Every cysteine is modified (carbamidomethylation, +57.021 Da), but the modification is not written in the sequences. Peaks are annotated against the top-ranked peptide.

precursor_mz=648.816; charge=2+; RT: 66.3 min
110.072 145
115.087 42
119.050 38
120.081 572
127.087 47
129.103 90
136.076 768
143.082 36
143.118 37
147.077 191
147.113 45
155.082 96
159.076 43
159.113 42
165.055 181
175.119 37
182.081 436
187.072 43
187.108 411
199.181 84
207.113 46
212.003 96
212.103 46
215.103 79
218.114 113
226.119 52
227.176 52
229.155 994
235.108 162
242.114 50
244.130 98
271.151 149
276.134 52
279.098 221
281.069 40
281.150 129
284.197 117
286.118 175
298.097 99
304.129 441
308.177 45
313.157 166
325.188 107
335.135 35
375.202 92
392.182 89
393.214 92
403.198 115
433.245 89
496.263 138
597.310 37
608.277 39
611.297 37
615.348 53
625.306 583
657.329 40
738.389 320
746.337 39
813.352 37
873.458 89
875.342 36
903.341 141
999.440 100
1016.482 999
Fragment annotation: 182.081 y1 +Y, 281.150 y2 +V, 271.151 b2 +RN, 496.263 b4 +PQ, 625.306 b5 +E, 313.157 b5 2+, 738.389 b6 +L, 1016.482 b8 +YD, 608.277 b5-NH3, 597.310 a5, 392.182 int. LYD, 746.337 int. PQELYD, 136.076 immonium Y
Best hit: RNPQELYDVY
Conf.: secure
Formula: C58H85N15O19
Monoisotopic mass: 1295.6146 Da
Neutral mass: 1295.617 Da
Termini: one end was not made by the enzyme
Order taken from the database: R1-N2, P3-Q4, Y7-D8

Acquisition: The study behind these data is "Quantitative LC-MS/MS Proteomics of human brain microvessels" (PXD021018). Taxon: Homo sapiens. Experimental condition: material: brain microvessels; extract: tryptic peptides (FASP). Proteolytic enzyme: trypsin. Spectra were recorded on Q Exactive HF using HCD fragmentation.